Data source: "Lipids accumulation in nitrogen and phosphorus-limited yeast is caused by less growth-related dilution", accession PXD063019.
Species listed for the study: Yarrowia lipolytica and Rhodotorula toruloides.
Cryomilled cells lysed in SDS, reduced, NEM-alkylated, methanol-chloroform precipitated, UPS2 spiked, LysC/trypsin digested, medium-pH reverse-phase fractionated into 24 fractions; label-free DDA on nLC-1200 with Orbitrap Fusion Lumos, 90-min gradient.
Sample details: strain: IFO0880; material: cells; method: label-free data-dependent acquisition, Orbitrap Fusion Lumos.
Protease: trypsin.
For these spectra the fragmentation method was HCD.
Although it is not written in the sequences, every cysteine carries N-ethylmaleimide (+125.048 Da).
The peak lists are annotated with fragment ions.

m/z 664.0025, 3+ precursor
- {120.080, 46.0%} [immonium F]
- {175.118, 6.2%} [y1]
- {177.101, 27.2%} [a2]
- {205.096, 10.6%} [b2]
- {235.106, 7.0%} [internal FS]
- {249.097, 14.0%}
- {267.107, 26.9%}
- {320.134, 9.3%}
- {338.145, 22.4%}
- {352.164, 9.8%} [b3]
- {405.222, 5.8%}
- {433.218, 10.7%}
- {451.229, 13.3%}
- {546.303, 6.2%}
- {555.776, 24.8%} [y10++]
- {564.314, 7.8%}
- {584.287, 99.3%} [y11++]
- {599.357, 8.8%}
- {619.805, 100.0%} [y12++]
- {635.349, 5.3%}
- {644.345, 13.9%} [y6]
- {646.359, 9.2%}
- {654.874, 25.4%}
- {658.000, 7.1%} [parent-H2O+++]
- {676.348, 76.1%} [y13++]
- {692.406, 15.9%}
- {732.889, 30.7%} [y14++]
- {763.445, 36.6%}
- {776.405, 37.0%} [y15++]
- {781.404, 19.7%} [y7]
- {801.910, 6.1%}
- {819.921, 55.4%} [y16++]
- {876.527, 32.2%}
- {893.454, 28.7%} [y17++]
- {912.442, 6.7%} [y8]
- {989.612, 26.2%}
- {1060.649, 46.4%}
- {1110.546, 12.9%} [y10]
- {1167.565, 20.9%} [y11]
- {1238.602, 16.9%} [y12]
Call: GFFSSLIAGPTMHNAGVQR - near certain, 99%
Modified residues: none
Molecular formula: C88H136N26O25S
Calculated monoisotopic mass: 1988.9891 Da
Error: -1.7 ppm
Explained intensity: 67%
Cleavages seen: 12 of 18
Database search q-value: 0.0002
Residues whose order the peaks leave open: G1-F2, P10-T11, N14-Q18